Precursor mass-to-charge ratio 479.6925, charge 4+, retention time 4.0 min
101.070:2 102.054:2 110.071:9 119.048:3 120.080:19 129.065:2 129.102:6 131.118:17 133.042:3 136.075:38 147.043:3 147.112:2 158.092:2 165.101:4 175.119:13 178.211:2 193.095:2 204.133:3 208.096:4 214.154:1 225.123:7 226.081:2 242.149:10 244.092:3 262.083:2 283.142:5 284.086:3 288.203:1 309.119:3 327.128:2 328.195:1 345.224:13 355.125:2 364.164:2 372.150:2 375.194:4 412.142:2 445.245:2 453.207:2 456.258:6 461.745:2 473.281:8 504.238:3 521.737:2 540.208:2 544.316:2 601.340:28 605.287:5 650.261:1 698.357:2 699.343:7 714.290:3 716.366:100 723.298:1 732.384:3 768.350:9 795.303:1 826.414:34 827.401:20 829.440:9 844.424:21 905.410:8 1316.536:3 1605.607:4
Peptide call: YFC(cam)ENC(cam)HHYTEAER - almost certain
Mods: carbamidomethylation on C3 and carbamidomethylation on C6 | Precursor mass error: -0.2 ppm | Bonds covered: 10 of 13 | Measured neutral mass: 1914.741 Da
Fragment assignments:
m/z 102.054: imm E
m/z 110.071: imm H
m/z 120.080: imm F
m/z 133.042: imm C(cam)
m/z 136.075: imm Y
m/z 158.092: y1-NH3
m/z 175.119: y1
m/z 283.142: a2
m/z 375.194: y3
m/z 412.142: internal-NC(cam)H
m/z 453.207: y7^2
m/z 504.238: y4
m/z 521.737: y8^2
m/z 605.287: y5
m/z 650.261: y10-NH3^2
m/z 714.290: y11-H2O^2
m/z 723.298: y11^2
m/z 768.350: y6
m/z 905.410: y7
m/z 1316.536: y10
m/z 1605.607: y12

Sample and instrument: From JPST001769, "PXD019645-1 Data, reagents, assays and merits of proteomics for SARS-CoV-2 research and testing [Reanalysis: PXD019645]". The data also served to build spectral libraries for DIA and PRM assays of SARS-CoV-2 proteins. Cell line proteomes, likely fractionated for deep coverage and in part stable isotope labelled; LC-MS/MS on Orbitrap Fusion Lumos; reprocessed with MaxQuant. Proteolysis was carried out with trypsin. Analysis was carried out on Orbitrap Fusion Lumos.